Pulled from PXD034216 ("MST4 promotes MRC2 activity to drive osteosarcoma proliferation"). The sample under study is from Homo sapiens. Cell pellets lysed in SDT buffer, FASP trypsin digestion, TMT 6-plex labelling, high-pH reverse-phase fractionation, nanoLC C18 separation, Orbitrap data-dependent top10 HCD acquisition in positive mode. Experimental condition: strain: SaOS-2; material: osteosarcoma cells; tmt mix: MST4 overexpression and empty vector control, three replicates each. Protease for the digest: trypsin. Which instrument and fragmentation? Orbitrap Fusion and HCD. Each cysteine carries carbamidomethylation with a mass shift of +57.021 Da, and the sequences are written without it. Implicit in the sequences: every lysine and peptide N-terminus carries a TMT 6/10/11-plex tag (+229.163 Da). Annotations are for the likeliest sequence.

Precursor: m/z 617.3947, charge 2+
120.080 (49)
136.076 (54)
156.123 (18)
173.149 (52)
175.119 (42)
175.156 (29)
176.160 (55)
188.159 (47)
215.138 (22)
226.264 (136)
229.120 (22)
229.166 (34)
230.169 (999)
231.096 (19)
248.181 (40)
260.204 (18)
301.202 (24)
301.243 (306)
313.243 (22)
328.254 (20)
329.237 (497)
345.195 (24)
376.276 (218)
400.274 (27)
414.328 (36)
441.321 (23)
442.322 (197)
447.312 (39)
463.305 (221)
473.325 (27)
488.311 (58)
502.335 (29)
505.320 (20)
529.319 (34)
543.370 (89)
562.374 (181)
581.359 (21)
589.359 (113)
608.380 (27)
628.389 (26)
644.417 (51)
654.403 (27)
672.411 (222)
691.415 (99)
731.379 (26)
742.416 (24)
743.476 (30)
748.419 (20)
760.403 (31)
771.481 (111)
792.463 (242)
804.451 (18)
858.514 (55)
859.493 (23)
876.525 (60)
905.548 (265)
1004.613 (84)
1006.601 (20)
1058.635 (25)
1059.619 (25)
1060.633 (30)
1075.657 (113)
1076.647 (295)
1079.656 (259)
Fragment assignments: 376.276 y(1) +K; 463.305 y(2) +S; 562.374 y(3) +V; 691.415 y(4) +E; 792.463 y(5) +T; 905.548 y(6) +I; 329.237 b(1) +V; 442.322 b(2) +I; 543.370 b(3) +T; 672.411 b(4) +E; 771.481 b(5) +V; 858.514 b(6) +S; 654.403 b(4)-H2O; 301.243 a(1); 414.328 a(2); 644.417 a(4); 608.380 prec-H2O^2; 215.138 internal IT; 229.120 internal EV; 231.096 internal TE; 230.169 tag ion
Interpretation: VITEVSK (tentative); VLTEVSK (tentative)
Neutral mass: 1232.775 Da